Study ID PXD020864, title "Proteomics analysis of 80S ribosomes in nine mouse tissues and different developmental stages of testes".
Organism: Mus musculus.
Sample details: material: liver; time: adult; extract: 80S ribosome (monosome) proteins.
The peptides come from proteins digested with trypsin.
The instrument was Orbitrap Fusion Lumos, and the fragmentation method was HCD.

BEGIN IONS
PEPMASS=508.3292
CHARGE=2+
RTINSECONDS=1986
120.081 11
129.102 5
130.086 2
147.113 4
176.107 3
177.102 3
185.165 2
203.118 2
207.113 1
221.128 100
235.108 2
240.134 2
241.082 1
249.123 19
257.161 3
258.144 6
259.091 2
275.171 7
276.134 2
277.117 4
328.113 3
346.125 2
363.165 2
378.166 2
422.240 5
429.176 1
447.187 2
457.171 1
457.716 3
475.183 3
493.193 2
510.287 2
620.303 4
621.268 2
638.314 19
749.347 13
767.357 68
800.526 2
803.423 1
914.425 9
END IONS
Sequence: SKLNVLTLK
ID confidence: very likely, 90%
Other candidates: nothing close
Precursor mass error: +0.1 ppm | Intensity explained: 4% | Bond coverage: 2 of 8 | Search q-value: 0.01 | Organism: Mus musculus | Precursor neutral mass: 1014.644 Da
Explained peaks: 129.102 y1-H2O, 130.086 y1-NH3, 147.113 y1, 800.526 y7
Probable co-eluting peptide: TFEESFQK, 2+, precursor 508.24. Ions: 249.123 b2, 275.171 y2, 378.166 b3, 422.240 y3, 638.314 y5, 767.357 y6, 914.425 y7